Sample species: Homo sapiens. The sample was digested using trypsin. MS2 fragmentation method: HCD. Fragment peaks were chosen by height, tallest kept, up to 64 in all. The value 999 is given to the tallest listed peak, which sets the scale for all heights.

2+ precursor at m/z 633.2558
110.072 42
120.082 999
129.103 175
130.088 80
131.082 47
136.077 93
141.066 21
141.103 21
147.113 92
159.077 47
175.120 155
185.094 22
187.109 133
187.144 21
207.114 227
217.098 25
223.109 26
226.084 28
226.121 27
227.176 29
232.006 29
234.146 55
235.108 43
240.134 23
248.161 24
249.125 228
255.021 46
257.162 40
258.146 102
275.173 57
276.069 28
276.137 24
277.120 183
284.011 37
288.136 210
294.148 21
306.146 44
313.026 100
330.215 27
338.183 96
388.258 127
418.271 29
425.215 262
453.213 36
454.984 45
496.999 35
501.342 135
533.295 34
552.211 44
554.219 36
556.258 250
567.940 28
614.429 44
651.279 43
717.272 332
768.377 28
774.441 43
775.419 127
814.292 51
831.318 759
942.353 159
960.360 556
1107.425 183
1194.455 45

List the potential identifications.
ASFEN[Deamidated]C[Carbamidomethyl]MSYR
Probability correct: 0.99

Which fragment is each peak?
120.08 [imm. F] | 131.08 [a_2] | 136.08 [imm. Y] | 141.07 [b_2-H2O] | 159.08 [b_2] | 175.12 [y_1] | 207.11 [internal SF-CO] | 217.10 [internal SF-H2O] | 235.11 [internal SF] | 249.13 [internal FE-CO] | 277.12 [internal FE] | 288.14 [b_3-H2O] | 306.15 [b_3] | 338.18 [y_2] | 425.22 [y_3] | 554.22 [y_8^2] | 556.26 [y_4] | 814.29 [y_6-NH3] | 831.32 [y_6] | 942.35 [y_7-H2O] | 960.36 [y_7] | 1107.43 [y_8] | 1194.46 [y_9]

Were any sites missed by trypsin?
Missed sites: 0.